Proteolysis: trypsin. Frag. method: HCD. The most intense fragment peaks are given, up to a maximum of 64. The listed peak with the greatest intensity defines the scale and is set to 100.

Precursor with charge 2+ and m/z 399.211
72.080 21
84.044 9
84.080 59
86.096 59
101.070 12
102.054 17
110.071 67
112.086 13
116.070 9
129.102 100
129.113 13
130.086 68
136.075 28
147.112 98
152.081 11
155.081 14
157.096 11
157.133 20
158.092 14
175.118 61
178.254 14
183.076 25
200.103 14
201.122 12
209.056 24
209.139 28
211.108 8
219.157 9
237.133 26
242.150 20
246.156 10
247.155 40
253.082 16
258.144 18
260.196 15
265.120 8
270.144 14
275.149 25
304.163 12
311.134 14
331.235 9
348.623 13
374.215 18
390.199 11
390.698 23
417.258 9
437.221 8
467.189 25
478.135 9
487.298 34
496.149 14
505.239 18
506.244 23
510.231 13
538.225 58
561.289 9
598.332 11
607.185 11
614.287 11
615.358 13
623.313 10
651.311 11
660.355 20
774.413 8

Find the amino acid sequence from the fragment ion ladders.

The precursor appears at m/z 399.211 with charge 2+; its neutral mass is 796.407 Da.

y ladder, starting at 19.018 for water plus a proton, read from the C-terminus:
y1 147.112: +128.094 = K
y2 260.196: +113.084 = L/I
y3 331.235: +71.039 = A
y5 561.289: +230.054 = a mass that would fit D + D
y6 660.355: +99.066 = V
From the last y ion to the intact peptide (MH+): 137.06 = H

Reading the b ions from the N-terminus, with a proton (1.007) as the start:
b2 237.133: +236.126 = possibly H + V
b4 467.189: +230.056 = a mass that would fit D + D
b5 538.225: +71.036 = A
b6 651.311: +113.086 = L/I
The gap from the last b ion to the whole peptide (MH+, less water) is 128.09, which corresponds to K

From these steps alone: HV[230.056 Da]ALK. L is written for L/I.

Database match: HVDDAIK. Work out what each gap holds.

230.056 = DD (calculated 230.054)
Peptide mass: 796.408 Da (calculated).

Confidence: probable, 95%
Peak assignments:
72.080  immonium V
84.080  immonium K-NH3
86.096  immonium L/I
110.071  immonium H
129.102  y1-H2O
130.086  y1-NH3
147.112  y1
209.139  a2
237.133  b2
260.196  y2
331.235  y3
390.199  precursor-H2O++
390.698  precursor-NH3++
467.189  b4
510.231  a5
538.225  b5
561.289  y5
623.313  a6
651.311  b6
660.355  y6